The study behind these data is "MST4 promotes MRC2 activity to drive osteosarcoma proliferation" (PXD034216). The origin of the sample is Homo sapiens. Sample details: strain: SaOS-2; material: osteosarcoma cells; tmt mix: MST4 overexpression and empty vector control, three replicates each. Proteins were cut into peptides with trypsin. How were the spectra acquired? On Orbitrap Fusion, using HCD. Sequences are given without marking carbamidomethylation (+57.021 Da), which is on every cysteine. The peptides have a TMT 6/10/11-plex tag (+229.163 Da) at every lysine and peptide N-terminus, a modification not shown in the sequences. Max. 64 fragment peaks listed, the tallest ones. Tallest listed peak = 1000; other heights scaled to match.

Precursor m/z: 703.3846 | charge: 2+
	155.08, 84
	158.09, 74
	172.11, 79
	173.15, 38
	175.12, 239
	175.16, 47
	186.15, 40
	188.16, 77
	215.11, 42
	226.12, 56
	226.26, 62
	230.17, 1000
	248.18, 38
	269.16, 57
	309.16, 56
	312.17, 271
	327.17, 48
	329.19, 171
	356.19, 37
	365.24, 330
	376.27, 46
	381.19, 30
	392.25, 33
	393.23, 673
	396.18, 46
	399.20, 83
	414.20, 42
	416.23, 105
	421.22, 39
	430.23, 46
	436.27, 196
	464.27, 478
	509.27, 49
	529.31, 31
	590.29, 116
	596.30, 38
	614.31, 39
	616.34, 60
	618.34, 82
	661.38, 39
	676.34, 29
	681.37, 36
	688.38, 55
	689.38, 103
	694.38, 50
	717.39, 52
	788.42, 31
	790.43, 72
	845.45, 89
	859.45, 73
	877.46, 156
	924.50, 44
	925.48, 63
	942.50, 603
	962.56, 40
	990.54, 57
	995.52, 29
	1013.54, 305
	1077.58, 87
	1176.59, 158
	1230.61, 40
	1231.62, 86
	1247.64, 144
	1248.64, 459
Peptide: YAPGATSISPGR
P(correct): 99%
Molecular formula: C59[13C]4H101N16[15N]O19
Calculated monoisotopic mass: 1404.7564 Da
Precursor mass error: -1.3 ppm
Cleavages seen: 10 of 11
Observed mass: 1404.755 Da
Annotated peaks: {"155.08": "PG internal", "158.09": "y1-NH3", "175.12": "y1", "215.11": "y2-NH3", "226.12": "APG internal", "230.17": "intact tag", "312.17": "y3-NH3", "327.17": "PGAT internal", "329.19": "y3", "365.24": "a1", "393.23": "b1", "399.20": "y4-NH3", "414.20": "PGATS internal", "416.23": "y4", "436.27": "a2", "464.27": "b2", "529.31": "y5", "616.34": "y6", "618.34": "b4", "661.38": "a5", "689.38": "b5", "694.38": "precursor-H2O^2", "717.39": "y7", "788.42": "y8", "790.43": "b6", "845.45": "y9", "859.45": "b7-H2O", "877.46": "b7", "925.48": "y10-NH3", "942.50": "y10", "990.54": "b8", "995.52": "y11-H2O", "1013.54": "y11", "1077.58": "b9"}